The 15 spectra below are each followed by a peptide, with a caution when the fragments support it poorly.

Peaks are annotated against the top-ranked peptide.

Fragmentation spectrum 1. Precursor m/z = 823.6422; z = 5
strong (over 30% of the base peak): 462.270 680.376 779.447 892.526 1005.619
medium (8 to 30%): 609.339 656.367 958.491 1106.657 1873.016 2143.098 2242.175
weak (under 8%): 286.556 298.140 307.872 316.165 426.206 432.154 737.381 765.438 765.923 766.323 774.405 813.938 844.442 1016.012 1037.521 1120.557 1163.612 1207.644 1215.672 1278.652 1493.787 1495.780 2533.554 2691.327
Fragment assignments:
- y4, 462.270
- y5 +F, 609.339
- y6 +A, 680.376
- y7 +V, 779.447
- y8 +I, 892.526
- y9 +I, 1005.619
- y10 +T, 1106.657
- y17, 1873.016
- b13, 1493.787
- b15 2+ +HG, 844.442
- b17 2+ +ID, 958.491
- b19 +LN, 2143.098
- b20 +V, 2242.175
- y15-NH3 2+, 813.938
- b3-H2O, 298.140
- b21-NH3 2+, 1163.612
- b27-H2O 2+, 1495.780
- int. AFP, 316.165
Sequence: ESVYIRPLTFVGMHGIDLNVTKDSPTHTIIVAFPFAK [90%]
Modifications: none
Precursor mass error: -0.4 ppm
Share of listed intensity explained: 85%

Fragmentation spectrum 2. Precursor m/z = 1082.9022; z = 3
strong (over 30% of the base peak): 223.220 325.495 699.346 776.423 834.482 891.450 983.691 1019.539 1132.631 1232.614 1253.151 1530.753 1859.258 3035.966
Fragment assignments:
- y7, 776.423
- y8 +D, 891.450
- y9 +K, 1019.539
- y10 +I, 1132.631
Sequence: SVIQSEVDLMDRLDSLAEIIKDSNVTSLR [60%]

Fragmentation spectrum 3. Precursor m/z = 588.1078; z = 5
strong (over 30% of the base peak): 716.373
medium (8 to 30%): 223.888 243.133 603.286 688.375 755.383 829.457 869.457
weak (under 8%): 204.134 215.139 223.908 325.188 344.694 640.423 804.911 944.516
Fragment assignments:
- y2 +GK, 204.134
- y9, 944.516
- y14 2+, 755.383
- y15 2+ +V, 804.911
- b5, 603.286
- b6 +L, 716.373
- b7 +I, 829.457
- a6, 688.375
- int. IE-CO, 215.139
- int. IE, 243.133
Sequence: FRPDSLIEGAIEVAEEVHAGLVREDGK [90%]
Modifications: none
Precursor mass error: -0.5 ppm
Share of listed intensity explained: 79%

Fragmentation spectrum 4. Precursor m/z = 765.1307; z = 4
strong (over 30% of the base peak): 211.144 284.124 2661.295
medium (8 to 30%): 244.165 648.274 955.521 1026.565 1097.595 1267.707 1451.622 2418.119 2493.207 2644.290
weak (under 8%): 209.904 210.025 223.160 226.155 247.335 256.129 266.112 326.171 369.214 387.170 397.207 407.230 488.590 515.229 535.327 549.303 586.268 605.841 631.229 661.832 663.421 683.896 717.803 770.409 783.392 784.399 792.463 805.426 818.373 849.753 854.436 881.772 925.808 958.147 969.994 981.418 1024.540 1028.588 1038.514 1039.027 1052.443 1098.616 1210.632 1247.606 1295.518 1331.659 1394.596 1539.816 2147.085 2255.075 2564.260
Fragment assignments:
- y2 +PK, 244.165
- y3 +Y, 407.230
- y4 +K, 535.327
- y5 +K, 663.421
- y6 +E, 792.463
- y7 +Y, 955.521
- y8 +A, 1026.565
- y9 +A, 1097.595
- y9 2+, 549.303
- y10 2+ +L, 605.841
- y11 +G, 1267.707
- y12 2+ +V, 683.896
- y15 2+ +AGD, 805.426
- y18 2+ +EEA, 969.994
- y19 2+ +H, 1038.514
- y20 +A, 2147.085
- y23 +SMQ, 2493.207
- y24 +A, 2564.260
- y25 +P, 2661.295
- b3 +DAP, 284.124
- b4 +L, 397.207
- y2-H2O, 226.155
- y25-NH3, 2644.290
- b3-H2O, 266.112
- a3, 256.129
- a4, 369.214
- int. PL, 211.144
- int. PASM, 387.170
- int. PASMQ, 515.229
- int. PASMQA, 586.268
Sequence: DAPLPASMQAHEEAAGDVGLAAYEKKYPK [99%]
Modifications: none
Precursor mass error: +0.8 ppm
Share of listed intensity explained: 76%

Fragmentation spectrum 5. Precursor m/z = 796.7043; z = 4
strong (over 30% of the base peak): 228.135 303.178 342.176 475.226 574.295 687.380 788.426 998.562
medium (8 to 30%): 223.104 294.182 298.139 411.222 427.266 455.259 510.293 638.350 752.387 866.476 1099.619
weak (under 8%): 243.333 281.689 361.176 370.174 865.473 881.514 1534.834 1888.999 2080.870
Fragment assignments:
- y2 +QR, 303.178
- y4 +GD, 475.226
- y5 +V, 574.295
- y6 +L, 687.380
- y7 +T, 788.426
- y9 +PL, 998.562
- y10 +T, 1099.619
- b2 +IN, 228.135
- b3 +N, 342.176
- b4 +I, 455.259
- b7 +PAE, 752.387
- b8 +L, 865.473
- a4, 427.266
- int. PAE, 298.139
- int. IPAE, 411.222
- int. PAELV, 510.293
- int. PAELVQ, 638.350
Sequence: INNIPAELVQPEVAKELLLTPLTLVGDQR [90%]
Modifications: none
Precursor mass error: -1.1 ppm
Share of listed intensity explained: 90%

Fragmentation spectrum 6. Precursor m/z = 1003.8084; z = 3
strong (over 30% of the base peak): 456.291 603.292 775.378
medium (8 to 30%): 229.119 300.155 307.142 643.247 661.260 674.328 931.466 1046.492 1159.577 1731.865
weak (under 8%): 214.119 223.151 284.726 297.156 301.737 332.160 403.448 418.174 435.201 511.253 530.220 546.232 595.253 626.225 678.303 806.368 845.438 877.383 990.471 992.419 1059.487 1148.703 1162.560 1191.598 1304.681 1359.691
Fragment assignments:
- y2 +C(cam)K, 307.142
- y3 +Q, 435.201
- y5 +PA, 603.292
- y6 +A, 674.328
- y7 +T, 775.378
- y9 +GV, 931.466
- y10 +D, 1046.492
- y11 +L, 1159.577
- y13 +SL, 1359.691
- b2 +NV, 214.119
- b5 +NDS, 530.220
- b6 +M, 661.260
- b9 +PAY, 992.419
- y3-NH3, 418.174
- b6-H2O, 643.247
- int. LD, 229.119
- int. PAQ, 297.156
- int. PAY, 332.160
Sequence: NVNDSMPAYC(cam)VSQALSLLDGVTAPAQC(cam)K [90%]
Modifications: carbamidomethylation on C10 and carbamidomethylation on C27
Precursor mass error: -0.3 ppm
Share of listed intensity explained: 69%

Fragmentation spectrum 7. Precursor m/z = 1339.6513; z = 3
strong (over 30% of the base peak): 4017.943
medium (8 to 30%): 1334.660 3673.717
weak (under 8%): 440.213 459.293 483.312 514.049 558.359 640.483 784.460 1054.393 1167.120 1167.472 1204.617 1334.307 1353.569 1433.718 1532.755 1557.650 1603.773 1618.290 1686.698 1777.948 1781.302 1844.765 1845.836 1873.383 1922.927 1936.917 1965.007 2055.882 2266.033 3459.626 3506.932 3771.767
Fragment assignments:
- y4, 459.293
- y5 +V, 558.359
- y7 +PE, 784.460
- y16, 1777.948
- b8, 1054.393
- b9 +I, 1167.472
- b10 +W, 1353.569
- b12 +GF, 1557.650
- b29, 3459.626
- b32 +VNV, 3771.767
- int. PEVN, 440.213
Sequence: EYDC(cam)NDRTIWGFQTGPLWGGFAQYTRLPEVNVVK [90%]
Modifications: carbamidomethylation on C4
Precursor mass error: +0.1 ppm
Share of listed intensity explained: 23%

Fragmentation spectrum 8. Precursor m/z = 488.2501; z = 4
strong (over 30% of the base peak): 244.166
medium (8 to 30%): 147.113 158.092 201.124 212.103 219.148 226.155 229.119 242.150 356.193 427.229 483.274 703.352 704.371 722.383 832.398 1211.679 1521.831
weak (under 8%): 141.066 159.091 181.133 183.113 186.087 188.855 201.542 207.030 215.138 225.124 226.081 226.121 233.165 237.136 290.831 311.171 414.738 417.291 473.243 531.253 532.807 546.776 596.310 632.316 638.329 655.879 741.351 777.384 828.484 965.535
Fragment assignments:
- y1 +K, 147.113
- y2 +P, 244.166
- y6, 703.352
- y7 +E, 832.398
- y8 2+ +I, 473.243
- y9 2+ +F, 546.776
- y10 2+ +V, 596.310
- b2 +VE, 229.119
- y2-H2O, 226.155
- b6-H2O, 741.351
- a2, 201.124
- int. NP, 212.103
- int. TDKW, 531.253
- imm W, 159.091
Sequence: VETDKWVFIEGC(cam)KNPK [99%]
Modifications: carbamidomethylation on C12
Precursor mass error: -0.2 ppm
Share of listed intensity explained: 51%

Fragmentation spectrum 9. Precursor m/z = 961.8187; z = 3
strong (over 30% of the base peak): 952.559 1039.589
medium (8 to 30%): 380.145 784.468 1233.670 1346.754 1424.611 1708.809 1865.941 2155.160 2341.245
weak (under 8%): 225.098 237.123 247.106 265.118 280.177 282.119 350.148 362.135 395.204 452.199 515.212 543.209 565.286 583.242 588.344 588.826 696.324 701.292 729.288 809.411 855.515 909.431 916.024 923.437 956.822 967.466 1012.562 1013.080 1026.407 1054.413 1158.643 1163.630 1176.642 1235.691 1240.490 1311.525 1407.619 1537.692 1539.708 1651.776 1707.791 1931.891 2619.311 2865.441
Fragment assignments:
- y6, 588.344
- y8 +PV, 784.468
- y10 +PA, 952.559
- y11 +S, 1039.589
- y12 +H, 1176.642
- y12 2+, 588.826
- y13 +G, 1233.670
- y14 +L, 1346.754
- y20 2+, 1012.562
- y21 +M, 2155.160
- y22 +W, 2341.245
- y24 +DY, 2619.311
- b2 +YT, 265.118
- b3 +D, 380.145
- b4 +Y, 543.209
- b5 +W, 729.288
- b8 +MGH, 1054.413
- b9 +W, 1240.490
- b10 +A, 1311.525
- b11 +L, 1424.611
- b12 +I, 1537.692
- b14 +LG, 1707.791
- b16 +HS, 1931.891
- y12-H2O, 1158.643
- b2-H2O, 247.106
- b3-H2O, 362.135
- a2, 237.123
- a4, 515.212
- a5, 701.292
- a8, 1026.407
- int. HS, 225.098
- int. GHS, 282.119
- int. YW, 350.148
- int. LGHS, 395.204
Sequence: YTDYWMGHWALILGHSPAPVASALAR [99%]
Modifications: none
Precursor mass error: +0.6 ppm
Share of listed intensity explained: 85%

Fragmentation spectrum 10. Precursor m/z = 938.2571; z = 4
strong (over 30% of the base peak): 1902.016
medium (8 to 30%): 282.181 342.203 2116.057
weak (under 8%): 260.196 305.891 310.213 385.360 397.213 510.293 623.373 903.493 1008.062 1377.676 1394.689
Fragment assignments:
- y2 +IK, 260.196
- y7 2+, 397.213
- y17, 1902.016
- y18 2+ +I, 1008.062
- b3 +ILD, 342.203
- b6 +PIA, 623.373
- int. PIA, 282.181
- int. PLV, 310.213
Sequence: ILDPIAIKEIDDNGLDIPLVVTNMTRPDSMTVIK [60%]

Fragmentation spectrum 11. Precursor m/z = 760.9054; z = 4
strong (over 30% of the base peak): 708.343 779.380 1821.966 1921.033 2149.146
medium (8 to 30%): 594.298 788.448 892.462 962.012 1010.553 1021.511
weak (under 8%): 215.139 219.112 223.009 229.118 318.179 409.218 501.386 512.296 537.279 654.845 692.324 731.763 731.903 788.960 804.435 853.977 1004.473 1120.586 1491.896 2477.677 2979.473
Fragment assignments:
- y3 +AYR, 409.218
- y4 +Q, 537.279
- y5 +G, 594.298
- y6 +N, 708.343
- y7 +A, 779.380
- y8 +L, 892.462
- y9 +E, 1021.511
- y10 +V, 1120.586
- b14 2+, 731.903
- b15 2+ +L, 788.448
- b16 2+ +M, 853.977
- b17 +D, 1821.966
- b18 +V, 1921.033
- b19 2+ +V, 1010.553
- b20 +E, 2149.146
- y9-NH3, 1004.473
- int. VE, 229.118
Sequence: VDGIVRRDPNLAVGLMDVVELANGQAYR [90%]
Modifications: none
Precursor mass error: +0.0 ppm
Share of listed intensity explained: 89%

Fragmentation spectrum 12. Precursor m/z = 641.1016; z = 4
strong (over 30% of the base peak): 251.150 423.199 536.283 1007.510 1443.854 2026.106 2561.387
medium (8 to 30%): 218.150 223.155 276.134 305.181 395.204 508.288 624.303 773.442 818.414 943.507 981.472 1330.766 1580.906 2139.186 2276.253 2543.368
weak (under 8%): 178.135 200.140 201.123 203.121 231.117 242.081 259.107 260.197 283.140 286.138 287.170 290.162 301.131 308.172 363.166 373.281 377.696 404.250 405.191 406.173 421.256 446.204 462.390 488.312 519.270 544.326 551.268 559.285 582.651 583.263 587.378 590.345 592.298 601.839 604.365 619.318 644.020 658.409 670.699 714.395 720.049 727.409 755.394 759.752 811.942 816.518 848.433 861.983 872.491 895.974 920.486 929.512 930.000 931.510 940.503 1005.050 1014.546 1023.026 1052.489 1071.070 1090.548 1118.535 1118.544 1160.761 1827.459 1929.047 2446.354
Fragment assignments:
- y2 +AK, 218.150
- y3 +S, 305.181
- y4 +V, 404.250
- y6 +SI, 604.365
- y8 +VL, 816.518
- y10 2+ +RD, 544.326
- y11 2+ +D, 601.839
- y12 +K, 1330.766
- y13 +L, 1443.854
- y14 +H, 1580.906
- y15 2+ +Y, 872.491
- y16 2+ +N, 929.512
- y17 +A, 1929.047
- y18 +P, 2026.106
- y19 +L, 2139.186
- y20 +H, 2276.253
- y22 +GL, 2446.354
- b3 +DGL, 286.138
- b4 +H, 423.199
- b5 +L, 536.283
- b8 +PAN, 818.414
- b9 +Y, 981.472
- b10 +H, 1118.535
- b18 2+, 1023.026
- b19 3+ +I, 720.049
- y2-H2O, 200.140
- y2-NH3, 201.123
- y3-H2O, 287.170
- y18-NH3 2+, 1005.050
- b4-H2O, 405.191
- a4, 395.204
- a5, 508.288
- a10, 1090.548
- prec, 2561.387
- int. LH-CO, 223.155
- int. LH, 251.150
- int. PAN, 283.140
- int. YH, 301.131
- int. GLH, 308.172
- int. GLHL, 421.256
- int. PANY, 446.204
- int. PANYH, 583.263
Sequence: DGLHLPANYHLKDRDVLSIVSAK [99%]
Modifications: none
Precursor mass error: +0.4 ppm
Share of listed intensity explained: 73%

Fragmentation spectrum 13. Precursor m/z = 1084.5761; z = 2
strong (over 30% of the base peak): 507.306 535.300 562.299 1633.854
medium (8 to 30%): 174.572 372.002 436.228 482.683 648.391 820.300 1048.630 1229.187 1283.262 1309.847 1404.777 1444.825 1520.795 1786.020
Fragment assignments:
- y5, 562.299
- y13, 1520.795
- y14 +L, 1633.854
- b5, 436.228
- b6 +V, 535.300
- b7 +L, 648.391
- a6, 507.306
Sequence: AGGIHVLTIDDREKTPNFGK [60%]

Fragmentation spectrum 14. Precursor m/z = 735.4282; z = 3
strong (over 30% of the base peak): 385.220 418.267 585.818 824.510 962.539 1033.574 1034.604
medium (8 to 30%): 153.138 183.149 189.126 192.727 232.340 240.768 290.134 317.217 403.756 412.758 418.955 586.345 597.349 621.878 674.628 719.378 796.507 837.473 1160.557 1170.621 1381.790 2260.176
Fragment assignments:
- y3 +GLK, 317.217
- y4 +T, 418.267
- y9, 962.539
- y10 +A, 1033.574
- y11 +H, 1170.621
- y11 2+, 585.818
- b6, 597.349
- b8 +KV, 824.510
- b8 2+, 412.758
- b11 2+ +PIH, 586.345
- b12 2+ +A, 621.878
- b16 2+, 837.473
- b8-H2O 2+, 403.756
Sequence: VRGGQVKVPIHASNVMITGLK [90%]
Modifications: none
Precursor mass error: +0.2 ppm
Share of listed intensity explained: 64%

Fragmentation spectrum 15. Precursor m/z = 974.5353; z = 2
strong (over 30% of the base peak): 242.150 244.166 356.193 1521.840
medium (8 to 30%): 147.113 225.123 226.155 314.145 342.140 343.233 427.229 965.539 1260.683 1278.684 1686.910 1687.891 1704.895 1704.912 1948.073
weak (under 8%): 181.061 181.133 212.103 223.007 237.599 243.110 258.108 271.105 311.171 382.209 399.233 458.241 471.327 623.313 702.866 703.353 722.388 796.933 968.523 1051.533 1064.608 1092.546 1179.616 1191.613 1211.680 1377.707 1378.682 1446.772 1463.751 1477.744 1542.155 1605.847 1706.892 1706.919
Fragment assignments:
- y1 +K, 147.113
- y2 +P, 244.166
- y3 +V, 343.233
- y4 +K, 471.327
- y8, 965.539
- y9 +V, 1064.608
- y10 +F, 1211.680
- y13 +PNV, 1521.840
- y15 +NA, 1706.919
- b2 +IQ, 242.150
- b3 +N, 356.193
- b4 +A, 427.229
- b12, 1378.682
- b13 +V, 1477.744
- b14 +K, 1605.847
- b15 +V, 1704.912
- y2-H2O, 226.155
- b2-NH3, 225.123
- b15-H2O, 1686.910
- b15-NH3, 1687.891
- a4, 399.233
- prec, 1948.073
- int. PN, 212.103
- int. QN, 243.110
- int. PNV, 311.171
- int. QNA, 314.145
- int. APNV, 382.209
- int. PNVF, 458.241
Sequence: IQNAPNVFVHEEVKVPK [99%]
Modifications: none
Precursor mass error: -0.9 ppm
Share of listed intensity explained: 80%

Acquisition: Source species: Nitrososphaera viennensis EN76. Digestion enzyme: trypsin. Analysis was carried out on Q Exactive Plus. Where isotope peaks gave a fragment's charge, it was converted to its singly charged m/z.